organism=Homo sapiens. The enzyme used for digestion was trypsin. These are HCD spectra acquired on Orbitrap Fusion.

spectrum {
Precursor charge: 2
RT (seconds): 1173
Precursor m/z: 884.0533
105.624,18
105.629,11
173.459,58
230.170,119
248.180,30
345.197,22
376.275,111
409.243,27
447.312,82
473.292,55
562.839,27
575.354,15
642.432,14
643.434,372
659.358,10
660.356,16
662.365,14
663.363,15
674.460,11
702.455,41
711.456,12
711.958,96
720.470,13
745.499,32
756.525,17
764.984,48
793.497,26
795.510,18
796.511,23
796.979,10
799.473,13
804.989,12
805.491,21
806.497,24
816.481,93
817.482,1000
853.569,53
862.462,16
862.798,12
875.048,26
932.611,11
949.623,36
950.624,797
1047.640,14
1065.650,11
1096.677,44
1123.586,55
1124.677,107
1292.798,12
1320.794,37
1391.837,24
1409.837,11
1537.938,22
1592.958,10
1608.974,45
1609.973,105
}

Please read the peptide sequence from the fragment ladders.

Since the precursor at m/z 884.0533 has charge 2+, its neutral mass is 1766.092 Da.

y ladder from the C-terminus, baseline water + proton = 19.018:
y1 376.275: +357.257 = K(+229.16)
y2 447.312: +71.037 = A
y4 643.434: +196.122 = a gap that may be P + V (this step gives no order)
y5 756.525: +113.091 = L/I
y6 853.569: +97.044 = P
y7 950.624: +97.055 = P
y8 1065.650: +115.026 = D
Spacing between the final y ion and MH+: 701.45 = a gap that may be D + K(+229.16), after taking off the terminal +229.16 (this step gives no order)

b series, read from the N-terminus, starting from a proton (1.007):
b1 345.197: +344.190 = D with the terminal +229.16
b2 702.455: +357.258 = K(+229.16)
b3 817.482: +115.027 = D
b(n) 1124.677: +307.195 = a stretch that the mass alone does not identify
b(n) 1320.794: +196.117 = a gap that may be P + V (this step gives no order)
b(n) 1391.837: +71.043 = A
From the last b ion to the whole peptide (MH+, less water): 357.25 = K(+229.16)

Partial sequence: (+229.16)-DK(+229.16)DPPL<196.117>AK(+229.16). Any L could be I.

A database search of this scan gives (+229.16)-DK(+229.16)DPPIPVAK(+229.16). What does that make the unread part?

Gap 196.117 -> PV (196.121)
Total: 1766.091 Da calculated, 1766.092 Da from the precursor.

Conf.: near certain
Labelled peaks:
- y1, 376.275
- y2, 447.312
- y4, 643.434
- y5, 756.525
- y6, 853.569
- y7, 950.624
- y8, 1065.650
- y9++, 711.958
- b1, 345.197
- b2, 702.455
- b3, 817.482
- b6, 1124.677
- b6++, 562.839
- b8, 1320.794
- b9, 1391.837
- y8-H2O, 1047.640
- b3-H2O, 799.473
- a2, 674.460
- a6, 1096.677
- a8, 1292.798
- prec-H2O++, 875.048
- int(K(+229.16)D), 473.292
- int(PPIPVA), 575.354
- whole tag, 230.170